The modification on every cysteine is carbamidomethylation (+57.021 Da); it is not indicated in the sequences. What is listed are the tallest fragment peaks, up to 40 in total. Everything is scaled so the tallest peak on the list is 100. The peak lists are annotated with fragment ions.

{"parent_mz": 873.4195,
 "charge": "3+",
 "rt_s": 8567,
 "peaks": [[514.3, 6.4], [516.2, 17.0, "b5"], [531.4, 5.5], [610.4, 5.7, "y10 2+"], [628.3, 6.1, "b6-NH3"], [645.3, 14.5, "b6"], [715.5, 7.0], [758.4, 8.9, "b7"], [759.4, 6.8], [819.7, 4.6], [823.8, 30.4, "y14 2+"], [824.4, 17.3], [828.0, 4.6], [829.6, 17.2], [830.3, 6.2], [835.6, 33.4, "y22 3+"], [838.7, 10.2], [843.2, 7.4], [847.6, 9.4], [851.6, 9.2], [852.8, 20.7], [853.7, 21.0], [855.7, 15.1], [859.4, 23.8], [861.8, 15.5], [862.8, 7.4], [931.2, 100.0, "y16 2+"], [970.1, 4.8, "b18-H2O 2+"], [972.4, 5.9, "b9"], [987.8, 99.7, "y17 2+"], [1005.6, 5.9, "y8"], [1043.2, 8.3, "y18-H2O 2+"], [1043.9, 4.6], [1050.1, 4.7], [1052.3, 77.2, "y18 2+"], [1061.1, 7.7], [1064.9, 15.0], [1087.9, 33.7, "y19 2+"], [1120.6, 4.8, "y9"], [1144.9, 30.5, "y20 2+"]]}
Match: [+43.0058]-ASENAEIDVPQAMVDTELDRMLK
Assignment confidence: 0.35
Observed mass: 2617.237 Da

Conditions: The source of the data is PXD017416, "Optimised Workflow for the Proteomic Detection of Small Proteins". Material from Bacillus subtilis subsp. subtilis str. 168 was analysed. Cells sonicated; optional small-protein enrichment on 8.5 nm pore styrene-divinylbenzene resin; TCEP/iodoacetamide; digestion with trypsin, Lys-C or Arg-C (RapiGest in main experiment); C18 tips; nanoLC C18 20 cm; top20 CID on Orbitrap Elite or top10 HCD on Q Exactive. Recorded for this sample: strain: 168 trp+; material: cells; extract: Lys-C digest; method: LTQ Orbitrap Elite, CID. Proteins were cut into peptides with trypsin. Tandem mass spectra were obtained by CID. Fragment m/z values are accurate only to about 0.5.